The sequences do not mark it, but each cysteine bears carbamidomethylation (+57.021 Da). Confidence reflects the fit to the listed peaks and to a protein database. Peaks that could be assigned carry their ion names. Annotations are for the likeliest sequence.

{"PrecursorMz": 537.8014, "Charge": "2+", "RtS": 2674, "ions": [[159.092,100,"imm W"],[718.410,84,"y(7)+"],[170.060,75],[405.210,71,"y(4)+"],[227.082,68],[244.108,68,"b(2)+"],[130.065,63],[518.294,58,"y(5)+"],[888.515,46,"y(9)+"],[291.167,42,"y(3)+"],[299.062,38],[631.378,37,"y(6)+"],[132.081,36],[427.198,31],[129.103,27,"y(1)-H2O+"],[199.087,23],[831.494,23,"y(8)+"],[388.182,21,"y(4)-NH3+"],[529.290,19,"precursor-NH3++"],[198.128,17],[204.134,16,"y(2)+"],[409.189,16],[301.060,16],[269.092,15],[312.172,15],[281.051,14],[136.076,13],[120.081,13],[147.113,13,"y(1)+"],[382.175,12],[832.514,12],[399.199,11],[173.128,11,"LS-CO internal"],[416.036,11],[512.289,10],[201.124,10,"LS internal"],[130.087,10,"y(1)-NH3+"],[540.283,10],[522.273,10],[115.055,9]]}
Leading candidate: WGLSLINSGK
P(correct): 99%
Mods: none; Elemental formula: C49H79N13O14; Share of listed intensity explained: 55%; Source protein: Zinc finger and SCAN domain-containing protein 20 (ZSCAN20, P17040); Position in protein: 275-284; Neutral mass: 1073.588 Da; Order taken from the database: none

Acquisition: The sample is from Homo sapiens. The experiment used HCD for fragmentation.